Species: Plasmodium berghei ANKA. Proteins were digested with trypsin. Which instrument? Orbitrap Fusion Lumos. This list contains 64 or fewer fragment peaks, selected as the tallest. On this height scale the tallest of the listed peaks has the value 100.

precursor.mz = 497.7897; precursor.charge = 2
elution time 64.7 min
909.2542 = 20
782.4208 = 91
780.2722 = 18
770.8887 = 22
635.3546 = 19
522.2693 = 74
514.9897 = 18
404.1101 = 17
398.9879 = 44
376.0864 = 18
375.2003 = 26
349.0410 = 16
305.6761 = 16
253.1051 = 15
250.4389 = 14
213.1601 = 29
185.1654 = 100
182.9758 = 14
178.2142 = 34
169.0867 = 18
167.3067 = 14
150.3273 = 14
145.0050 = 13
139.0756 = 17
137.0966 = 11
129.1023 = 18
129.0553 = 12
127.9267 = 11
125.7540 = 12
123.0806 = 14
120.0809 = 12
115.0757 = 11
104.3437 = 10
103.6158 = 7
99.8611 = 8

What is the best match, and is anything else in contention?
IVFLFGGNK, 99%

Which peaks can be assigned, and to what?
120.0809 [imm. F]; 129.1023 [y1-H2O]; 185.1654 [a2]; 213.1601 [b2]; 375.2003 [y4]; 522.2693 [y5]; 635.3546 [y6]; 782.4208 [y7]

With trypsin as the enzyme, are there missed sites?
No missed cleavages.

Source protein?
Kelch domain-containing protein, putative (PBANKA_0922500, A0A509ALS9), residues 312 to 320.

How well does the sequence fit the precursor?
The mass error is +0.1 ppm, as the calculated m/z is 497.7897.